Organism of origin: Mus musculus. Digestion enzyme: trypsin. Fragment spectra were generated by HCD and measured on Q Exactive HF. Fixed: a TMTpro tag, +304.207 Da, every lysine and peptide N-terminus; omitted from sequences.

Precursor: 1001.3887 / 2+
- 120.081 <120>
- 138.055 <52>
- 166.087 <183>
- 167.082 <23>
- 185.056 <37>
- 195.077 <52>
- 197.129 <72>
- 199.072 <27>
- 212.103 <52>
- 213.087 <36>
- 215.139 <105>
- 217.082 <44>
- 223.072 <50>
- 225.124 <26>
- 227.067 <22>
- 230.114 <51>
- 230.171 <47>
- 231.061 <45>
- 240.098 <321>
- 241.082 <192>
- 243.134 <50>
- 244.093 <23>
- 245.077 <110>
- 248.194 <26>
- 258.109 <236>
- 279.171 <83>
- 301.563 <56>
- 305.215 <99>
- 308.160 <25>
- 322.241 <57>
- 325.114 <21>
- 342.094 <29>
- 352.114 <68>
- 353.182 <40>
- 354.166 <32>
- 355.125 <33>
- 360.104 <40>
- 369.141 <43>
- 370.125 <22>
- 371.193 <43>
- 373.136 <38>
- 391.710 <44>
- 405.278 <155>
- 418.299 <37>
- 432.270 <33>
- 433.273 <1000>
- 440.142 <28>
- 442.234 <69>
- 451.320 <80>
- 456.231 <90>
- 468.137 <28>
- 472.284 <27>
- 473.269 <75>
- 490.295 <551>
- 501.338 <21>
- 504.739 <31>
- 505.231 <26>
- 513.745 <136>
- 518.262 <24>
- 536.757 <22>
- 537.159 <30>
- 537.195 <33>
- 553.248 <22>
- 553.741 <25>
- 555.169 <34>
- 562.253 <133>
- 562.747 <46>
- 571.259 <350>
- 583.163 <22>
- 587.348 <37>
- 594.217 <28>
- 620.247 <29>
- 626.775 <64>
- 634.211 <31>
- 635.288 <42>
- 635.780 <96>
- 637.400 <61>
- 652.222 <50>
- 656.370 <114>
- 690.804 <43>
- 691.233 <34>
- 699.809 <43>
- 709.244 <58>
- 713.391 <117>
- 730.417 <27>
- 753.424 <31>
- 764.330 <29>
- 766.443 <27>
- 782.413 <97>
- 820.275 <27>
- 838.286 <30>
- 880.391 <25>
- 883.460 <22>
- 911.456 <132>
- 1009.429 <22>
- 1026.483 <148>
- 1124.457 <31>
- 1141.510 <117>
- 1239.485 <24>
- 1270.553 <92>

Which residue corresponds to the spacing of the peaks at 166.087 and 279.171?
Observed difference: 113.084. Matching residue: leucine or isoleucine (L/I). Residue mass: 113.084.

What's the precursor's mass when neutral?
The neutral mass is 2000.763 Da, from (m/z − 1.00728) × 2.

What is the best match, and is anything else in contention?
QGPS(+79.97)GS(+79.97)EDDEQELF 99%

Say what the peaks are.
[(120.081, "F immonium"), (166.087, "y1"), (279.171, "y2"), (305.215, "intact tag"), (342.094, "int EDD-H2O"), (353.182, "int QEL-H2O"), (355.125, "int DEQ-H2O"), (360.104, "int EDD"), (371.193, "int QEL"), (373.136, "int DEQ"), (405.278, "a1"), (433.273, "b1"), (472.284, "b2-H2O"), (473.269, "b2-NH3"), (490.295, "b2"), (518.262, "y4-H2O"), (587.348, "b3"), (656.370, "b4-H3PO4"), (713.391, "b5-H3PO4"), (880.391, "b6-H3PO4"), (1009.429, "b7-H3PO4"), (1124.457, "b8-H3PO4"), (1239.485, "b9-H3PO4")]

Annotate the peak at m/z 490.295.
m/z 490.295 is assigned as b2, that is, the first 2 residues (QG), charge 1+.

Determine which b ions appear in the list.
b1, b2 and b3.